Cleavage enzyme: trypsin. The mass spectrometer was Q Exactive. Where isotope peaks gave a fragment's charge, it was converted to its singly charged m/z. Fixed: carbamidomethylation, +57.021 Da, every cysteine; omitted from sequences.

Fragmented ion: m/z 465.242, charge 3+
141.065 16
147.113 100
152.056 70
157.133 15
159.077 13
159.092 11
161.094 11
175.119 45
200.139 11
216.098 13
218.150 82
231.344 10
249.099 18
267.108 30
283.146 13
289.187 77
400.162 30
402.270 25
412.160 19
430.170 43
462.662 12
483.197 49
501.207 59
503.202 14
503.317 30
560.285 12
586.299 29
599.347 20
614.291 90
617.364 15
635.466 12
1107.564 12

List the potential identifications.
1. EHYALYNTLAAK - near certain

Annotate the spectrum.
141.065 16 ?
147.113 100 y1
152.056 70 ?
157.133 15 ?
159.077 13 ?
159.092 11 ?
161.094 11 ?
175.119 45 ?
200.139 11 y2-H2O
216.098 13 int. NT
218.150 82 y2
231.344 10 ?
249.099 18 b2-H2O
267.108 30 b2
283.146 13 ?
289.187 77 y3
400.162 30 ?
402.270 25 y4
412.160 19 b3-H2O
430.170 43 b3
462.662 12 ?
483.197 49 b4-H2O
501.207 59 b4
503.202 14 ?
503.317 30 y5
560.285 12 ?
586.299 29 a5
599.347 20 y6-H2O
614.291 90 b5
617.364 15 y6
635.466 12 ?
1107.564 12 ?

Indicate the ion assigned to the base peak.
m/z 147.113 is identified as y1, representing the last residue (K), charge 1+.

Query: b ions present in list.
b2, b3, b4 and b5.

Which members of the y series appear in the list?
y1, y2, y3, y4, y5 and y6.

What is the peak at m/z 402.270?
The ion y4 gives the peak at m/z 402.270; it corresponds to the last 4 residues (LAAK), charge 1+.